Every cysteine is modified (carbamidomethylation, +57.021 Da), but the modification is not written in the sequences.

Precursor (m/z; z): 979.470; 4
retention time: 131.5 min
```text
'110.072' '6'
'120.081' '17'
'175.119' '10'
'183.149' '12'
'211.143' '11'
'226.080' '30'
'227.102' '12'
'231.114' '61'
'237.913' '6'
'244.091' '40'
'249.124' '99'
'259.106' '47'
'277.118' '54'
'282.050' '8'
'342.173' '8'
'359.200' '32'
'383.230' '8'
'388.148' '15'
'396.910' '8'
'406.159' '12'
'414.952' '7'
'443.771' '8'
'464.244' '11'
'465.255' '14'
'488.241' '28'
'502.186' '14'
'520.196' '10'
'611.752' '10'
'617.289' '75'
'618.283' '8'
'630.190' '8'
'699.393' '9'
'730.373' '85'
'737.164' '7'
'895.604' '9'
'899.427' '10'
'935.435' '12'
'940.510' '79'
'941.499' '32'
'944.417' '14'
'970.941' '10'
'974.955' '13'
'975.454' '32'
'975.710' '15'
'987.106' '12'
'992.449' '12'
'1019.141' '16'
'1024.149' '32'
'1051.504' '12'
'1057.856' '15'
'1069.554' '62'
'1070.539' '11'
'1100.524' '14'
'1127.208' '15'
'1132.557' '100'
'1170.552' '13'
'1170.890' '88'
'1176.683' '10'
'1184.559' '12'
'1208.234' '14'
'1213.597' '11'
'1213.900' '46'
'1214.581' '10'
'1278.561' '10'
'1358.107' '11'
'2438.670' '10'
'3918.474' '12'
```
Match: EFENPEVPREDQQQQHQQRDVIDEPIIEEPSR
Conf.: 0.90
PTMs: none | Monoisotopic mass: 3913.8467 Da | Explained intensity: 59% | Backbone bonds with an ion: 11 of 31 | From protein: Double-strand-break repair protein rad21 homolog (RAD21, O60216) | Precursor neutral mass: 3913.851 Da
Peaks accounted for:
- y28^3, 1132.557
- a2, 249.124
- y6, 730.373
- y8, 940.510
- y5, 617.289
- y9, 1069.554
- b2, 277.118
- b2-H2O, 259.106
- internal EN, 244.091
- y3, 359.200
- internal EN-H2O, 226.080
- y4, 488.241
- immonium F, 120.081
- b3-H2O, 388.148
- b4-H2O, 502.186
- prec-H2O^4, 974.955
- y29^3, 1170.552
- b24^3, 992.449
- internal PE, 227.102
- y10, 1184.559
- b3, 406.159
- internal PI-CO, 183.149
- y30^3, 1213.597
- internal PI, 211.143
- y1, 175.119
- b4, 520.196
- y20-NH3^2, 1214.581
- y3-NH3, 342.173
- immonium H, 110.072

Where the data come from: The analysed material came from Homo sapiens. Experimental condition: strain: HEK293T; material: cells; method: Q Exactive, data-dependent MS/MS. Enzyme used for proteolysis: trypsin. These are HCD spectra.